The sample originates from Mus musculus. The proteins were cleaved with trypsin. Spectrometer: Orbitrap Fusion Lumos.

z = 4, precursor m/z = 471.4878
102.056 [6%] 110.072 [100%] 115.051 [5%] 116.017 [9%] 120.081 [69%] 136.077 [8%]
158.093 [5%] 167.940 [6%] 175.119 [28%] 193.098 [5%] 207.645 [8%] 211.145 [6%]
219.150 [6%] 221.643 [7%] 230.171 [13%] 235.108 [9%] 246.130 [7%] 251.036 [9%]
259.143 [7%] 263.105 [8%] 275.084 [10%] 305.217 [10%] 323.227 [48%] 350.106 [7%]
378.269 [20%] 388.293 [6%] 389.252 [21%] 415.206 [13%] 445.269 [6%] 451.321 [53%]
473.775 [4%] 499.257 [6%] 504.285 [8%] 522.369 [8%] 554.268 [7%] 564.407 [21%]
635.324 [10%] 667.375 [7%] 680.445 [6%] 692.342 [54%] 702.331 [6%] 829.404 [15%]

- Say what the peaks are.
  175.119: y1; 389.252: y3; 504.285: y4; 635.324: y5; 692.342: y6; 829.404: y7; 415.206: y7^2+; 158.093: y1-NH3; 259.143: y2-NH3; 110.072: H immonium; 120.081: F immonium; 305.217: cleaved tag

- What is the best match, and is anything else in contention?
  [+304.2071]-NC[+57.0215]LTNFHGMDLTR (confidence 99%)

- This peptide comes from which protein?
  Small ribosomal subunit protein eS1 (Rps3a, P97351), residues 95 to 107; number of other genes with the same peptide: 1.

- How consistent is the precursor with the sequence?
  The mass error is +3.7 ppm, as the calculated m/z is 471.4860.

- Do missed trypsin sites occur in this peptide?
  None.